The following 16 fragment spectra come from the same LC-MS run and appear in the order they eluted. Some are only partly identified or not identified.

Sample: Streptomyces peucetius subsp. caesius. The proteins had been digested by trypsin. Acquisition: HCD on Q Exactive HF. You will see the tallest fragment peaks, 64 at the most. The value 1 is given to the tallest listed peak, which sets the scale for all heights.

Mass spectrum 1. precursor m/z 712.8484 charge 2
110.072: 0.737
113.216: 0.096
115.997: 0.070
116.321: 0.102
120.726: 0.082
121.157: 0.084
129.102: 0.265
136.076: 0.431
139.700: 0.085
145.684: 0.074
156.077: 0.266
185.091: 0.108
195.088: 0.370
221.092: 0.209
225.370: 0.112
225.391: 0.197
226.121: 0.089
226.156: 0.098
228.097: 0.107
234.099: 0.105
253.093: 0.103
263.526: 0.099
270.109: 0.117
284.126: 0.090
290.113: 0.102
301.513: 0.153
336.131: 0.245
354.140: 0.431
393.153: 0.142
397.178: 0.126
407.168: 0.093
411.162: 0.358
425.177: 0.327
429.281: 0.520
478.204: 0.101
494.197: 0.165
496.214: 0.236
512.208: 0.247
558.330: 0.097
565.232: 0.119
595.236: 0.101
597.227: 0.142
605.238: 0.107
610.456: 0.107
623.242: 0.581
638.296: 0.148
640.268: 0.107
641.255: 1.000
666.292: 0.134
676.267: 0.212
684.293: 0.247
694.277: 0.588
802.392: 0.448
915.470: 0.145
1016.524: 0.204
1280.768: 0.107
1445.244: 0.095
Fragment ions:
ion	m/z
y3	429.28
y6	802.39
Y immonium	136.08
y1-H2O	129.10
b2	221.09
y8	1016.52
y7	915.47
b3-H2O	290.11
y4	558.33
Potential peptides: {"YGSTTIDEEPK(+57.02)K": 0.75}

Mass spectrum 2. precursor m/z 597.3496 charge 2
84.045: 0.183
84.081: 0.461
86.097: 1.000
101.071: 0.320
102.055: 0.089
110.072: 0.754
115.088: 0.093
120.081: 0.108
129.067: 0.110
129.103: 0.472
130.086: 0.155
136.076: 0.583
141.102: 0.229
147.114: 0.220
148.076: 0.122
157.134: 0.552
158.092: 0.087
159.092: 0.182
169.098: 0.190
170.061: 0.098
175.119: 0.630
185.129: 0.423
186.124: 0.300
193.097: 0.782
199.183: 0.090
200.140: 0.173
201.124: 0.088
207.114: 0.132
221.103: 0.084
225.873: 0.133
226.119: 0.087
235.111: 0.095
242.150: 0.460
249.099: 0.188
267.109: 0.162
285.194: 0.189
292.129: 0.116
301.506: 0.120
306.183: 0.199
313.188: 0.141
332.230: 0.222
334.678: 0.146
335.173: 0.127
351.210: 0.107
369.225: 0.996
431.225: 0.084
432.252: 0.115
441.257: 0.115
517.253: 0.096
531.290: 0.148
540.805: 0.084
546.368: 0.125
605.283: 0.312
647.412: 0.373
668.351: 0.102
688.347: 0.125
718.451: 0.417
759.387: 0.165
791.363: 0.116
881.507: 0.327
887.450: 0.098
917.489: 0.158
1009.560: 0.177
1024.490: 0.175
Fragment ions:
ion	m/z
L/I immonium	86.10
Y immonium	136.08
a2	157.13
y1-H2O	129.10
K-NH3 immonium	84.08
b3	242.15
b2	185.13
y6	718.45
y5	647.41
y7	881.51
y2	332.23
y1	147.11
a4	285.19
y9	1009.56
y1-NH3	130.09
b4	313.19
y4	546.37
internal-GAY	292.13
y7-H2O(2+)	432.25
y7(2+)	441.26
y6-NH3(2+)	351.21
y10(2+)	540.81
Potential peptides: {"LAGAYATTLK(+57.02)K": 0.90}
Modified residues: carbamidomethylation on K10

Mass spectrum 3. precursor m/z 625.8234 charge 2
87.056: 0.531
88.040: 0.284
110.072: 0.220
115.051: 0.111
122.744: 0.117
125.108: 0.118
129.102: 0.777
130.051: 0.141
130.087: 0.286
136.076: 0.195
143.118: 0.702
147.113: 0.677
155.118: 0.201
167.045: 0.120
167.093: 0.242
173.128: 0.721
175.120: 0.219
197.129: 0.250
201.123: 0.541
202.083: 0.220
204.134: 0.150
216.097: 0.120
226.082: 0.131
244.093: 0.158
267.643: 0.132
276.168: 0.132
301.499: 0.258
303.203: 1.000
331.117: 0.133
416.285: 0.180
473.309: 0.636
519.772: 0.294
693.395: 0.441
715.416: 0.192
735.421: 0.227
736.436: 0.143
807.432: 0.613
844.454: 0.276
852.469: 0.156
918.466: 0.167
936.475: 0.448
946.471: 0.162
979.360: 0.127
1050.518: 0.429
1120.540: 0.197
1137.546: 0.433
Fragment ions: no assignments
Potential peptides: no peptide assigned

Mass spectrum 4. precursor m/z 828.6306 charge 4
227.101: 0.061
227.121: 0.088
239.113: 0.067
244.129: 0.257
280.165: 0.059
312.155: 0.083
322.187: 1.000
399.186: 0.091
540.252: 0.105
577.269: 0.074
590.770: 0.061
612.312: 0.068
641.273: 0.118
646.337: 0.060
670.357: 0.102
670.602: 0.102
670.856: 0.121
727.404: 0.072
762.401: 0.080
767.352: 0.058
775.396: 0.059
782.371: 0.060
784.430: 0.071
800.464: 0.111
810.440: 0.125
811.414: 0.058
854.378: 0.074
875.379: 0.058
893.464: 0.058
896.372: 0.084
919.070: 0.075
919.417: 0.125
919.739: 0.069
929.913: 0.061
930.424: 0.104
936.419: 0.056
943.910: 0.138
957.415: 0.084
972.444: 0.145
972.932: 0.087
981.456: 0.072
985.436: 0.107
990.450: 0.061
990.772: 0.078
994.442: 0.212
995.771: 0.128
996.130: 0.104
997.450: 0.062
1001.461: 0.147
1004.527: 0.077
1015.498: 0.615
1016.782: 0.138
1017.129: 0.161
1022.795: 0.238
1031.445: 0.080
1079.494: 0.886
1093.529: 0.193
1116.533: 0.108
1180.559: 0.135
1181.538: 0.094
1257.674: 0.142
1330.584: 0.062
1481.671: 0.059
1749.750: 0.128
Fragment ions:
ion	m/z
y2	322.19
y9	1079.49
y9-CH4SO	1015.50
b2	244.13
y28(3+)	1022.80
y16(2+)	943.91
y5	641.27
y9(2+)	540.25
b18-H2O(2+)	930.42
y26(3+)	957.42
internal-PVD	312.16
y25(3+)	919.07
y5-CH4SO	577.27
y7	854.38
internal-PVDGSR	612.31
b2-NH3	227.10
y10(2+)	590.77
y27(3+)	990.45
y28(4+)	767.35
Potential peptides: {"DKPVDGSRPTPADSSGYFDHTPQNVGM(+15.99)DFR via the M+2 peak": 0.90}
Modified residues: oxidation on M27

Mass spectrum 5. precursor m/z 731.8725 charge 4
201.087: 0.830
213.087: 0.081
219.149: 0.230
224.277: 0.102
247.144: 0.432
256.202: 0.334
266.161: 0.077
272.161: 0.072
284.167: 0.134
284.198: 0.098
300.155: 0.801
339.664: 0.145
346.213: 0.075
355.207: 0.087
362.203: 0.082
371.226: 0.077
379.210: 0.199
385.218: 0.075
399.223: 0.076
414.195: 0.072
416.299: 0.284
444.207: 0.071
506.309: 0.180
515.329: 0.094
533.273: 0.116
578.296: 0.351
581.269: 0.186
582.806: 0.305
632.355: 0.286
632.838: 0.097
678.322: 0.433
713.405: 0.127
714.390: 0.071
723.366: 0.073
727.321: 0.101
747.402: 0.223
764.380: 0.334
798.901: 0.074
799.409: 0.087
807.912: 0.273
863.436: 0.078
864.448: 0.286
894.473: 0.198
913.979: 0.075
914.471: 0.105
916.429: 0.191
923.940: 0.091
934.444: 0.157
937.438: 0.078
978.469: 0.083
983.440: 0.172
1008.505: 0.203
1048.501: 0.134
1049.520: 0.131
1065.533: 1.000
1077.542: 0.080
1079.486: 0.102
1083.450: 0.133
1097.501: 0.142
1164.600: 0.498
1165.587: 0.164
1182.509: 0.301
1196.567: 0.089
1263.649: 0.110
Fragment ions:
ion	m/z
b5	578.30
y14(2+)	764.38
y16(2+)	864.45
y15(2+)	807.91
internal-IHQ	379.21
b9-H2O	916.43
b9	934.44
b10	1097.50
y2	284.17
y7	713.41
b10-H2O	1079.49
b11	1196.57
y3	355.21
y15-NH3(2+)	799.41
y2-H2O	266.16
internal-DRI	385.22
y17(2+)	913.98
y15-H2O(2+)	798.90
internal-TVA	272.16
Potential peptides: {"AIHQQPDGSYVLSVDRIDTDGTTVAHK via the M+1 peak": 0.90}
Modified residues: none

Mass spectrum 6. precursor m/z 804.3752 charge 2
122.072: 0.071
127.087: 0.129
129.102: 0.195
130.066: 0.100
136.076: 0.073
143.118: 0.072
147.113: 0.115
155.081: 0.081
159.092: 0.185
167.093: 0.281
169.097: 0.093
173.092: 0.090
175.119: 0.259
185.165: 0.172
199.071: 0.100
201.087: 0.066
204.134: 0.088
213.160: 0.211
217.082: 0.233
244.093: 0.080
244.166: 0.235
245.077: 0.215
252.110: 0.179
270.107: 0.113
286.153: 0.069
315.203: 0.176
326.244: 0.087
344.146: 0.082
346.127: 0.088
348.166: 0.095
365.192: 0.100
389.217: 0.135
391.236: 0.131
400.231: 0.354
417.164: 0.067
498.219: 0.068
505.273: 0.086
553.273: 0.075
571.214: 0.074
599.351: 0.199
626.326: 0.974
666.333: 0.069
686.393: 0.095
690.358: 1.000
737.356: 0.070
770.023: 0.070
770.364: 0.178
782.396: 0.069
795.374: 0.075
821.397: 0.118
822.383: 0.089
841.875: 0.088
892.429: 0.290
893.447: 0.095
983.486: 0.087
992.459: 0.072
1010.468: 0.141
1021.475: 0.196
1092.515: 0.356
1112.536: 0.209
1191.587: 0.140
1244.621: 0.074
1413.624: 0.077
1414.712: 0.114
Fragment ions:
ion	m/z
y6	690.36
y10	1092.52
y8	892.43
y2	244.17
y9	1021.48
y1-H2O	129.10
y11	1191.59
y3	391.24
y7	821.40
y1	147.11
b3-H2O	270.11
b2	173.09
internal-TN(+0.98)E	346.13
y4	505.27
internal-N(+0.98)EV	344.15
b2-H2O	155.08
parent-H2O(2+)	795.37
b5-H2O	498.22
b4	417.16
Potential peptides: {"ATN(+0.98)EVAEAMNANFPK": 0.98}
Modified residues: deamidation on N3

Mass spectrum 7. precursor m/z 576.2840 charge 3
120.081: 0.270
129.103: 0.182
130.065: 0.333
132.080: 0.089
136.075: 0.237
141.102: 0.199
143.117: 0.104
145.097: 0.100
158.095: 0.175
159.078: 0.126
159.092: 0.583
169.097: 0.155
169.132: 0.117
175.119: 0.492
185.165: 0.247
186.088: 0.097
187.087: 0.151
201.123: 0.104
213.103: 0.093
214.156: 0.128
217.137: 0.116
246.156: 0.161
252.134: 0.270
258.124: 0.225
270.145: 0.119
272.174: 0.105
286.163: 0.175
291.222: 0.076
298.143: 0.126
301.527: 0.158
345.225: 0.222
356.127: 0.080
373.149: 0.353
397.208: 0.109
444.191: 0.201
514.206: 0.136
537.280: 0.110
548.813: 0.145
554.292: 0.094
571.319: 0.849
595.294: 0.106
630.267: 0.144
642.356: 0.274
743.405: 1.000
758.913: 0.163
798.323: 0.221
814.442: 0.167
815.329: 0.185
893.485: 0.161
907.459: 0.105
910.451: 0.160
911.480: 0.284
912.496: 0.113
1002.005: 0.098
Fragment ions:
ion	m/z
y7	743.41
y5	571.32
W immonium	159.09
y1	175.12
b3	373.15
y6	642.36
internal-PAT-H2O	252.13
b2	258.12
y3	345.23
b7-NH3	798.32
internal-PA-CO	141.10
y1-NH3	158.10
y5(2+)	286.16
y8	814.44
y9-H2O	893.49
internal-PA	169.10
b5	630.27
internal-PAT	270.15
internal-PEAV	397.21
internal-AN	186.09
y5-NH3	554.29
Potential peptides: {"WADWAANPATAPEAVR via the M+1 peak": 0.99}
Modified residues: none

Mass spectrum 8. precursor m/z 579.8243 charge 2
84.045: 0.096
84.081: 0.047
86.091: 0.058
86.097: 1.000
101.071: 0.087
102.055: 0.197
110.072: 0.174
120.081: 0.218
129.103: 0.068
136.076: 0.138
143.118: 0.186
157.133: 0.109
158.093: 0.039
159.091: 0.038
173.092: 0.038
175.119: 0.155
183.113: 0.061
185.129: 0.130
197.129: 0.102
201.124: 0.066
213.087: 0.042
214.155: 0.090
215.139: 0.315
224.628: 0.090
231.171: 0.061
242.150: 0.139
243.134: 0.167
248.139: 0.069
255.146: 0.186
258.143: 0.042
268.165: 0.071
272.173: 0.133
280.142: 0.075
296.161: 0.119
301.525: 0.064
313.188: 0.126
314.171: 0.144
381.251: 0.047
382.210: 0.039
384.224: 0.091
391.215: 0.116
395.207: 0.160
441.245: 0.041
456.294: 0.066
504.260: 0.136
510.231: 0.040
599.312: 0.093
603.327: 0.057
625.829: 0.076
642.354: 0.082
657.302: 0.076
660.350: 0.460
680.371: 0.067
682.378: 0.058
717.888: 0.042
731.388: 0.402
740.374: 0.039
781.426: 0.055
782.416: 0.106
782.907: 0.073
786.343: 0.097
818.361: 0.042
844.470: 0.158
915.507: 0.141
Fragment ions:
ion	m/z
L/I immonium	86.10
y6	660.35
y7	731.39
a2	215.14
a1	102.06
y2-NH3	255.15
b2	243.13
y8	844.47
y1	175.12
b3	314.17
y9	915.51
internal-LAG	242.15
y4	504.26
y2	272.17
internal-LA	185.13
internal-ALAG	313.19
b3-H2O	296.16
internal-LA-CO	157.13
E-H2O immonium	84.05
internal-VT	201.12
internal-VT-H2O	183.11
y5	603.33
internal-GVT	258.14
y1-NH3	158.09
Potential peptides: {"ELALAGVTMPR via the M+1 peak": 0.99}
Modified residues: none

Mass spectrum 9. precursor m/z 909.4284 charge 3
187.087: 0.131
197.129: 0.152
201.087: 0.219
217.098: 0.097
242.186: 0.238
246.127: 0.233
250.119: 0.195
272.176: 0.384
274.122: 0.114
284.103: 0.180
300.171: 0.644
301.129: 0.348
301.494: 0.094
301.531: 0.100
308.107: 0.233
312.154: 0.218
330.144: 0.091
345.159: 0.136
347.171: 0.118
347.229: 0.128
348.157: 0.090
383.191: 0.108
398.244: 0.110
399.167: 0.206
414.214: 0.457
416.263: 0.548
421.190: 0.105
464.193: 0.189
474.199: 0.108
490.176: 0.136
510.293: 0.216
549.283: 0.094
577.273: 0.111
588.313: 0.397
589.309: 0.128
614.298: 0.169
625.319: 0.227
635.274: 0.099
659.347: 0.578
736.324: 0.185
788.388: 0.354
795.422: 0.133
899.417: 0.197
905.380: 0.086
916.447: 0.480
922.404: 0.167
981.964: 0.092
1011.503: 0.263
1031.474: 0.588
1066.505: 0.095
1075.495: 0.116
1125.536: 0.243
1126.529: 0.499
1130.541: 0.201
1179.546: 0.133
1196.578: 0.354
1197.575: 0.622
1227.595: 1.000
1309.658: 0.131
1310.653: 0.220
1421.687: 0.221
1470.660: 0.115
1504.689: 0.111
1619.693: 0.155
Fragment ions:
ion	m/z
y11	1227.60
b2	300.17
y9	1031.47
y6	659.35
y3	416.26
y8	916.45
b3	414.21
y5	588.31
a2	272.18
y7	788.39
internal-WN	301.13
internal-EA	201.09
internal-PVD	312.15
y10	1130.54
y8-NH3	899.42
internal-WNY	464.19
y11(2+)	614.30
internal-PV	197.13
b4	577.27
y13	1504.69
y19-NH3(2+)	1066.51
a4	549.28
y18(2+)	981.96
Potential peptides: {"IWNYWTGGKDNYPVDQEAGDQIR via the M+1 peak": 0.98}
Modified residues: none

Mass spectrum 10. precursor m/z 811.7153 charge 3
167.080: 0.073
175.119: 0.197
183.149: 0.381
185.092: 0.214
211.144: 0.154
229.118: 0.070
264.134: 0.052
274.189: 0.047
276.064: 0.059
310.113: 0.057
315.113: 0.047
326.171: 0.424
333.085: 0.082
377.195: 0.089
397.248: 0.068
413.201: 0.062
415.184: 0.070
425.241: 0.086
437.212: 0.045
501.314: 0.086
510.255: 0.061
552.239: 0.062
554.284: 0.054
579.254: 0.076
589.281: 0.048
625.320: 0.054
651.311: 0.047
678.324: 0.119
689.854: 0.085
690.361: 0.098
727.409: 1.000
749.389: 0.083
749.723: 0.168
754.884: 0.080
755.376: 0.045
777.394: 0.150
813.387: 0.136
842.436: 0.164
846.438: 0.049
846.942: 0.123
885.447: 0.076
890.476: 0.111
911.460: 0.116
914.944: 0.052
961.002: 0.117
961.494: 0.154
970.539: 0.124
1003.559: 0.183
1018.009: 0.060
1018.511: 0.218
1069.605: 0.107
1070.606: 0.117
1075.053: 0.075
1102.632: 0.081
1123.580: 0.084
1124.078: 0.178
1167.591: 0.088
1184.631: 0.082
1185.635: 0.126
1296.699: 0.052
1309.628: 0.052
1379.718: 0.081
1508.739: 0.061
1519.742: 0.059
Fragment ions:
ion	m/z
y1	175.12
y9	1003.56
y7	777.39
y6	678.32
y8	890.48
y3	377.20
y10	1102.63
y5	579.25
y12	1296.70
y18(2+)	914.94
b3-H2O	315.11
Potential peptides: {"ATC(+57.02)DGVDGSASN(+0.98)GHVLLVVSDMAR via the M+1 peak": 0.90}
Modified residues: carbamidomethylation on C3 and deamidation on N12

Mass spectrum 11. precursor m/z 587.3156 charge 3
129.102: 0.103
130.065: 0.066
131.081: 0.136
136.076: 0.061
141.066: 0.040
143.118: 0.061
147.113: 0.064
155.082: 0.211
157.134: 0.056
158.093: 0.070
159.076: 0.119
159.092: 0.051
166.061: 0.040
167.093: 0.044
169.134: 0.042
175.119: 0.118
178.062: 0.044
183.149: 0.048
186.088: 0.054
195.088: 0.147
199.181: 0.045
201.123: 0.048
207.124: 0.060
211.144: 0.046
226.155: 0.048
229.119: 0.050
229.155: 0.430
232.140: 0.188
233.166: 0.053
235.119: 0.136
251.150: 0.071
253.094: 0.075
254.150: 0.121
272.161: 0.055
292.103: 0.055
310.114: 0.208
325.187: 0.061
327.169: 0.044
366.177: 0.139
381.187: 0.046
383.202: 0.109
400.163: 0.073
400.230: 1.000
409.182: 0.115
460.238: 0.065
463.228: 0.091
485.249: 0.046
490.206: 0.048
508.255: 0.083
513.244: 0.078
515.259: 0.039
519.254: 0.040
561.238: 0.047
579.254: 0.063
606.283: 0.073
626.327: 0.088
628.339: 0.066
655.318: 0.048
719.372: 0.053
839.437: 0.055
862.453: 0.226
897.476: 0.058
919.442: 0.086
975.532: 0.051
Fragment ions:
ion	m/z
y4	400.23
y8	862.45
internal-DHL	366.18
a2	131.08
b3-H2O	254.15
b2	159.08
y1	175.12
y7(2+)	383.20
internal-PHLD	463.23
internal-LFDH	513.24
internal-FDH	400.16
y1-NH3	158.09
y6	628.34
b8	897.48
b3	272.16
y9	975.53
b2-H2O	141.07
y5	515.26
Potential peptides: {"SALFDHLLPHLDPGAR via the M+1 peak": 0.99}
Modified residues: none

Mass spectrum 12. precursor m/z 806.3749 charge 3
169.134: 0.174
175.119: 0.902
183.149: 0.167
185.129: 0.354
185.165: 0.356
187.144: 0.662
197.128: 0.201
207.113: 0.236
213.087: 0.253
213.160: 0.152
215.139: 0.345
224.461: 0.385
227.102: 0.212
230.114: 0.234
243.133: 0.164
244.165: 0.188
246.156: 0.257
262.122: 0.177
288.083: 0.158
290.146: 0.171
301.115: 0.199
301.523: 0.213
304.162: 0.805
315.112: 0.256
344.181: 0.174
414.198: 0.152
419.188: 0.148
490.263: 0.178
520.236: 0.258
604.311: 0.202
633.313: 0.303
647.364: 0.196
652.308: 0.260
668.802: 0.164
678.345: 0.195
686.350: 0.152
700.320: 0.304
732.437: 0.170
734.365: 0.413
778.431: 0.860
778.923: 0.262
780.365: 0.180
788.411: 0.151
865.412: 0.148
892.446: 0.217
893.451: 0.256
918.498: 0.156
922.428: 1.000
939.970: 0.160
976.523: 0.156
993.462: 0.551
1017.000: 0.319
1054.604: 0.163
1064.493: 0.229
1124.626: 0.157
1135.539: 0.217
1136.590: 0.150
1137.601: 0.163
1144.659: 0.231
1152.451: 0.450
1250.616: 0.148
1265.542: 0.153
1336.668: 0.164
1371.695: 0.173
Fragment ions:
ion	m/z
y1	175.12
y2	304.16
b11	1152.45
y6	734.37
y5	633.31
y4	520.24
b3	230.11
b6	604.31
b5	490.26
b12	1265.54
y3	419.19
Potential peptides: {"TGAFLNSGEC(+57.02)DLAAAGM(+15.99)TITDER via the M+1 peak": 0.90}
Modified residues: carbamidomethylation on C10 and oxidation on M17

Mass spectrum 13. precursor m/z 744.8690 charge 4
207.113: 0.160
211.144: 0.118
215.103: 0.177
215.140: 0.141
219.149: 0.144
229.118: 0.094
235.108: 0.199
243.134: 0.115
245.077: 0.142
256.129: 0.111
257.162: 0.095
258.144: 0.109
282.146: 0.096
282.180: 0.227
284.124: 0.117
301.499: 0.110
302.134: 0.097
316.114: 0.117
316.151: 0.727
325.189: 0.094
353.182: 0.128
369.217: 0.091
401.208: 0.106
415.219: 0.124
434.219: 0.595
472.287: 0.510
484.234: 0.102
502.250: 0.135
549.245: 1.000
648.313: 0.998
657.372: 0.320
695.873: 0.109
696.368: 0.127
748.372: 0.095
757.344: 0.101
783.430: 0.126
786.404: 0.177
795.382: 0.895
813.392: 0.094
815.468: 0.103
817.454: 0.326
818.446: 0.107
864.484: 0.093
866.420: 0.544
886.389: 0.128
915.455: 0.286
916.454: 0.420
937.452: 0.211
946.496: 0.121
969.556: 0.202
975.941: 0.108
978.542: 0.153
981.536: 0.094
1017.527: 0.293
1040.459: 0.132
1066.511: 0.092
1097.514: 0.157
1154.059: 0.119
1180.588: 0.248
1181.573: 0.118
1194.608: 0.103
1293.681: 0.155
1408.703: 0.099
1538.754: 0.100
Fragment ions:
ion	m/z
y4	549.25
y5	648.31
y6	795.38
b3	316.15
y3	434.22
y7	866.42
internal-PAL	282.18
y8	937.45
internal-DV	215.10
internal-DE	245.08
internal-LE-CO	215.14
b5	502.25
b8	783.43
b4	415.22
internal-DEA	316.11
internal-DVS-H2O	284.12
internal-LE	243.13
internal-SPA	256.13
internal-DVS	302.13
y2-NH3	257.16
internal-LD	229.12
Potential peptides: {"SLDVSPALLEQAERGEVDEAAFVDC(+57.02)VR via the M+1 peak": 0.98}
Modified residues: carbamidomethylation on C25

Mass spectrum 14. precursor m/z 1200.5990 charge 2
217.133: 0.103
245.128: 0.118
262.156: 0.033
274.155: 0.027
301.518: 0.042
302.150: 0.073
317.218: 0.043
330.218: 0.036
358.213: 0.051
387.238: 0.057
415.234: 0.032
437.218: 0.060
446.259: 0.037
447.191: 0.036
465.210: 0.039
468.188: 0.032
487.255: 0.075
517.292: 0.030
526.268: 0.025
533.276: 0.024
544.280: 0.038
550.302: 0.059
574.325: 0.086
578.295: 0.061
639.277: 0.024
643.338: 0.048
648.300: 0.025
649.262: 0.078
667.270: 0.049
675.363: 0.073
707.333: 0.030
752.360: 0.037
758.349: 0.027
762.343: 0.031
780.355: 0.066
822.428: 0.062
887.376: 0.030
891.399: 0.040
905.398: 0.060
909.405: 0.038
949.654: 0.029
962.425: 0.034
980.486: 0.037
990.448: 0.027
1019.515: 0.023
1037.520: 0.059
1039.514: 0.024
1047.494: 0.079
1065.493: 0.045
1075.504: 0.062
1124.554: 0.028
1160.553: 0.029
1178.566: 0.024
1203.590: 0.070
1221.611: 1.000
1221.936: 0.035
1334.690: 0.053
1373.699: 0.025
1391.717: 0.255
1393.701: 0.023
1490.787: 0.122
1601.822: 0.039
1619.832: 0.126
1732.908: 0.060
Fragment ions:
ion	m/z
y13	1221.61
y15	1391.72
y17	1619.83
y16	1490.79
internal-PF	245.13
internal-PF-CO	217.13
y6	574.33
b10-H2O	1047.49
b6-H2O	649.26
internal-PFIE	487.26
internal-GPF	302.15
y7	675.36
y13-H2O	1203.59
b7	780.36
y8	822.43
y18	1732.91
y11	1037.52
y14	1334.69
internal-PFI	358.21
b6	667.27
b10	1065.49
y3	317.22
b8-H2O	891.40
y17-H2O	1601.82
internal-YGPF	465.21
b8	909.41
a7	752.36
y10	980.49
y4	446.26
internal-GPFI	415.23
b7-H2O	762.34
y5	517.29
b11-H2O	1160.55
y12	1124.55
b9-H2O	990.45
y15-H2O	1373.70
b11	1178.57
a6	639.28
y11-H2O	1019.52
Potential peptides: {"SDYGPFIEVGIPSGGTFTGAEGIK via the M+1 peak": 0.99}
Modified residues: none

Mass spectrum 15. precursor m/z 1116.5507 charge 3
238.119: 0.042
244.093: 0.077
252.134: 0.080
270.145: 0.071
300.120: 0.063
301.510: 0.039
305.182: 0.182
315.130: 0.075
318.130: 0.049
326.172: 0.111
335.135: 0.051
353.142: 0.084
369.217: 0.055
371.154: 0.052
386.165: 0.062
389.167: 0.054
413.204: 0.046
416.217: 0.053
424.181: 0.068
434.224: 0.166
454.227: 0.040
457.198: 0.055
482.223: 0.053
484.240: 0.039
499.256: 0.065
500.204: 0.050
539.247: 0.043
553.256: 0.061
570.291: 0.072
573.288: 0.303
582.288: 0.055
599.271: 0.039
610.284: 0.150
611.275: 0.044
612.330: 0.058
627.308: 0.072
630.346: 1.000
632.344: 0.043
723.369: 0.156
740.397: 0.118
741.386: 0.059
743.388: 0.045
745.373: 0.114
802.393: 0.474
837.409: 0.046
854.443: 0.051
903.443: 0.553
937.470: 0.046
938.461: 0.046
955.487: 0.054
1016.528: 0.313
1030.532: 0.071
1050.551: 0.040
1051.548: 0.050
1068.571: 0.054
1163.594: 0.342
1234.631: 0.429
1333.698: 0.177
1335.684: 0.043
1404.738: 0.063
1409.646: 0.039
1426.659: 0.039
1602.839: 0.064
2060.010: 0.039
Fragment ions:
ion	m/z
y6	630.35
y9	903.44
y8	802.39
y12	1234.63
y11	1163.59
y10	1016.53
y3	305.18
y13	1333.70
y4	434.22
b8-NH3	723.37
b7-NH3	610.28
b8	740.40
y7	745.37
internal-PVE	326.17
internal-PTA-H2O	252.13
internal-NE	244.09
internal-ANE	315.13
b7	627.31
b6	570.29
internal-PTA	270.15
b5	499.26
y16	1602.84
y14	1404.74
internal-AANE	386.17
y6-H2O	612.33
b11	1068.57
b10	955.49
y4-H2O	416.22
b5-NH3	482.22
internal-N(+0.98)GPT	371.15
b9	854.44
b11-NH3	1051.55
internal-PVES	413.20
b9-NH3	837.41
b10-H2O	937.47
b10-NH3	938.46
b11-H2O	1050.55
internal-PVESA	484.24
b14-NH3	1409.65
Potential peptides: {"IAANEAGINTLDDQFN(+0.98)GPTAVAFITGDPVESAK": 0.85}
Modified residues: deamidation on N16

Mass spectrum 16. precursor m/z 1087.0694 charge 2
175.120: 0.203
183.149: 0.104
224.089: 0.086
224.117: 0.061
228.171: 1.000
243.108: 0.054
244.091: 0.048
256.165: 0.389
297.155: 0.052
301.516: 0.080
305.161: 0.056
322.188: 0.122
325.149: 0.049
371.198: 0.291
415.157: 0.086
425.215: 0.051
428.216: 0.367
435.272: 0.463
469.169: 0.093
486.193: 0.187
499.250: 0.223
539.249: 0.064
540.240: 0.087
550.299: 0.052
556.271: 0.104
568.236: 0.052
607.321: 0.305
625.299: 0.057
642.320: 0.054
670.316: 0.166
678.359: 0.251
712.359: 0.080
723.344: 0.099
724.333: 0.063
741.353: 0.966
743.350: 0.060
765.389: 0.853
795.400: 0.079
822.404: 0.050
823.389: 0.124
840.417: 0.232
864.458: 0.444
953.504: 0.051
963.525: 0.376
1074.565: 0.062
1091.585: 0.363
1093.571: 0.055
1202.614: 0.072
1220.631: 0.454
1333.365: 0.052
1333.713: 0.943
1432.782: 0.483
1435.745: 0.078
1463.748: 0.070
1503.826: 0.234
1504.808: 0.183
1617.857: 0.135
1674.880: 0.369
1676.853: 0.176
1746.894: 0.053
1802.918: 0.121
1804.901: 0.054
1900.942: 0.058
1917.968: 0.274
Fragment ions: no assignments
Potential peptides: no reliable match